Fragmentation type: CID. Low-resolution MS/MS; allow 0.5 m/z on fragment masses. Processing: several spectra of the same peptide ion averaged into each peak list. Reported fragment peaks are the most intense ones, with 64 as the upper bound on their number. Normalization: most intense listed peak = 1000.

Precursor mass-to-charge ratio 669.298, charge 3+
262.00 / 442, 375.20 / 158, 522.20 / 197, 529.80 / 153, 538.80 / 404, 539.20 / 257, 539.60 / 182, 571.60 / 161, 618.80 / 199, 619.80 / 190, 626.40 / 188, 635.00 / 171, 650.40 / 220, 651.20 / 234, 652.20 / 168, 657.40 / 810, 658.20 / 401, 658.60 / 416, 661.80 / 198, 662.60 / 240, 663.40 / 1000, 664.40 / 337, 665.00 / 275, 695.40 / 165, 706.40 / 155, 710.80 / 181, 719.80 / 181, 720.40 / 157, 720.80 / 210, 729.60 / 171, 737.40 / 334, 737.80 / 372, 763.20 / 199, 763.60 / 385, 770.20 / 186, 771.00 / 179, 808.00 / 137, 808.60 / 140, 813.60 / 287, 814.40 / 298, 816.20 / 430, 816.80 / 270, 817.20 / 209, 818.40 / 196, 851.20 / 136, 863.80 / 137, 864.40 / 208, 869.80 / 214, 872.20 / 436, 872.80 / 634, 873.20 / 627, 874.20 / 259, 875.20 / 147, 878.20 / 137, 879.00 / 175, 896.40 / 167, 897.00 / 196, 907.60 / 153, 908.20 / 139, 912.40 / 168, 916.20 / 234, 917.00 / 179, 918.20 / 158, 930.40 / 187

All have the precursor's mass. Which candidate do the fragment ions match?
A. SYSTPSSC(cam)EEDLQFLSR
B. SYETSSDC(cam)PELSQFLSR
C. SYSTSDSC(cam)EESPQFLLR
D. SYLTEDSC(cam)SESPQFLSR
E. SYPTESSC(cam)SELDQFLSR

The answer is SYETSSDC(cam)PELSQFLSR, option B. Matched b and y fragment ions: 6 for A, 13 for B, 1 for C, 7 for D and 7 for E.

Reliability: 0.99
Labelled peaks:
- 262.00: y2
- 375.20: y3
- 522.20: y4
- 650.40: y5
- 737.40: y6
- 538.80: y9²⁺
- 618.80: y10²⁺
- 719.80: y12²⁺
- 763.60: y13²⁺
- 770.20: b7
- 930.40: b8
- 816.20: b14²⁺
- 872.80: b15²⁺
- 663.40: prec-H2O³⁺